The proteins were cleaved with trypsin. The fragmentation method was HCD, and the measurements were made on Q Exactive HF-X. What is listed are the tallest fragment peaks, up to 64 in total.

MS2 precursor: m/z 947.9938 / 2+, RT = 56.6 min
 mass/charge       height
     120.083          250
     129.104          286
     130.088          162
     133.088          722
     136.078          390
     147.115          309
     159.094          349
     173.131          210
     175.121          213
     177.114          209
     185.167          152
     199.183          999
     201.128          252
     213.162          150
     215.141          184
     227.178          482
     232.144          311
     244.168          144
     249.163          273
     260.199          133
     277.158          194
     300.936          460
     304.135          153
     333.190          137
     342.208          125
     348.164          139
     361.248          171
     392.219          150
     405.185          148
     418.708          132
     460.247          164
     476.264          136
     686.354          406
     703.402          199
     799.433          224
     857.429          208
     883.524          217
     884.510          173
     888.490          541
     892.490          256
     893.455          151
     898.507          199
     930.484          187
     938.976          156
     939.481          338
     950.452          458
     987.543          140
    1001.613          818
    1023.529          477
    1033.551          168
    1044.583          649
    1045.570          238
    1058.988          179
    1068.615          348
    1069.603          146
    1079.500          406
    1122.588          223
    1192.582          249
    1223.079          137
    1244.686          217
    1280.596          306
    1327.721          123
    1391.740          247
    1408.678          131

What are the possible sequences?
#1 SIM(ox)GVM(ox)SLGVGQGADVTIK (0.99)

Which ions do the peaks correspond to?
129.10,y1-H2O
130.09,y1-NH3
147.12,y1
173.13,a2
201.13,b2
260.20,y2
304.14,int M(ox)GV
348.16,b3
361.25,y3
405.19,b4
703.40,y7
888.49,y9
938.98,p-H2O++
939.48,p-NH3++
987.54,y10
1044.58,y11
1192.58,b12
1244.69,y13
1391.74,y14

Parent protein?
Phosphocarrier protein HPr (KII88_08930, A0AB35G1X1, Leuconostoc gelidum), residues 47 to 65 (other genes whose proteins hold it: 1).

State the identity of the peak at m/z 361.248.
What appears at m/z 361.248 is y3, namely the last 3 residues (TIK), charge 1+.

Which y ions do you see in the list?
y1, y2, y3, y7, y9, y10, y11, y13 and y14.

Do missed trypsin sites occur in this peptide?
No.